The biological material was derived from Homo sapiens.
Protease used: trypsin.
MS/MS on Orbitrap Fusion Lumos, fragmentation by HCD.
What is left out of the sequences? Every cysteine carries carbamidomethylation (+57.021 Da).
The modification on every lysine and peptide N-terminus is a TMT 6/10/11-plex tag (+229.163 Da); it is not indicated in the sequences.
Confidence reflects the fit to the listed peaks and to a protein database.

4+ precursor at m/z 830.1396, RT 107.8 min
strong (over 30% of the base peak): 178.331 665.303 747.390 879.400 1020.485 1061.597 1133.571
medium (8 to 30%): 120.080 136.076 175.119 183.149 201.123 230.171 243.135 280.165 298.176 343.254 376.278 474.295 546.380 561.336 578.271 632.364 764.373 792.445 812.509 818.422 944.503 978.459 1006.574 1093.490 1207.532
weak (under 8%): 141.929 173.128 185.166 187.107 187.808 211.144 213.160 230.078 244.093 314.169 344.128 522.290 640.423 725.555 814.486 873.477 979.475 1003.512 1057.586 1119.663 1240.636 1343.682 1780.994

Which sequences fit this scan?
{"LMSAN(+0.98)ASDLPLSIECFMNDVDVSGTMNR": 0.99}

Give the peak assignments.
Imm-F (120.080); internal LS-CO (173.128); y(1) (175.119); internal LP-CO (183.149); internal VS (187.107); internal LS (201.123); internal LP (211.144); internal ND (230.078); tag ion (230.171); internal IE (243.135); internal PLS-H2O (280.165); internal PLS (298.176); internal VDV (314.169); b(1) (343.254); b(2) (474.295); b(3) (561.336); y(5) (578.271); b(4) (632.364); y(6) (665.303); b(5) (747.390); y(7) (764.373); b(6) (818.422); y(8) (879.400); y(9) (978.459); b(8) (1020.485); y(10) (1093.490); b(9) (1133.571); y(11) (1207.532)